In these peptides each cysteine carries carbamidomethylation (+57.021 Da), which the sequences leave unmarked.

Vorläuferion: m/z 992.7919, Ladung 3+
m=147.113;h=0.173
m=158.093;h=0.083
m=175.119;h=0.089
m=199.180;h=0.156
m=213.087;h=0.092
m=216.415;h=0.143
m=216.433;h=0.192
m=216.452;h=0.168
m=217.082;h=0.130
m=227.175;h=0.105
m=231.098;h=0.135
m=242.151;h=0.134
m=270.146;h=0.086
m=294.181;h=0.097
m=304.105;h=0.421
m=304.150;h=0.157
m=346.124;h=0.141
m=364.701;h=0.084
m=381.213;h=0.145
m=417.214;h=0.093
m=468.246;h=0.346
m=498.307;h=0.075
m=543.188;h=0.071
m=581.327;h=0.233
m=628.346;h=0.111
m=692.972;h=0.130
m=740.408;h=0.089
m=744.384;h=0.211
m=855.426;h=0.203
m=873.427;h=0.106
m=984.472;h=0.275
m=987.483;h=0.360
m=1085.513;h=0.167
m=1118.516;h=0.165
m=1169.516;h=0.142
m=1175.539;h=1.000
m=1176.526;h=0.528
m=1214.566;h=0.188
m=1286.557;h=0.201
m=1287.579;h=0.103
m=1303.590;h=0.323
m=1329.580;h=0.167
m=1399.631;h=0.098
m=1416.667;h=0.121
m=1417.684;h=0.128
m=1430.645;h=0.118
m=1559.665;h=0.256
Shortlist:
1) LLDRNQDETEDTELQGMNEYLSSFK at M+1 (highly likely, 90%)
Modified residues: none
Observed mass: 2975.354 Da (M+1 peak)
Residues the ladder does not order: D3-R4, N5-Q6
Annotated peaks:
mz,ion
147.113,y1
199.180,a2
213.087,ET-H2O internal
217.082,DT internal
227.175,b2
231.098,ET internal
242.151,LQ internal
294.181,y2
346.124,DET internal
381.213,y3
468.246,y4
498.307,b4
581.327,y5
740.408,b6
744.384,y6
855.426,b7
873.427,y7
984.472,b8
987.483,y8
1085.513,b9
1118.516,y9
1175.539,y10
1214.566,b10
1286.557,y11-NH3
1303.590,y11
1329.580,b11
1399.631,y12-NH3
1416.667,y12
1430.645,b12
1559.665,b13

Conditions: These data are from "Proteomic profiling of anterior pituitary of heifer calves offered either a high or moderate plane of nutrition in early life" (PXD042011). Origin (species): Bos taurus. Frozen pituitary tissue was bead-homogenised and the protein extracted, then digested with the PreOmics iST kit. Label-free LC-MS/MS used an M-Class UPLC coupled to a Q Exactive HF-X in random order. Proteins were quantified with MaxQuant. Conditions of this sample: material: anterior pituitary; time: 21 weeks of age. Enzymatic digestion was performed using trypsin. Fragmentation type: HCD.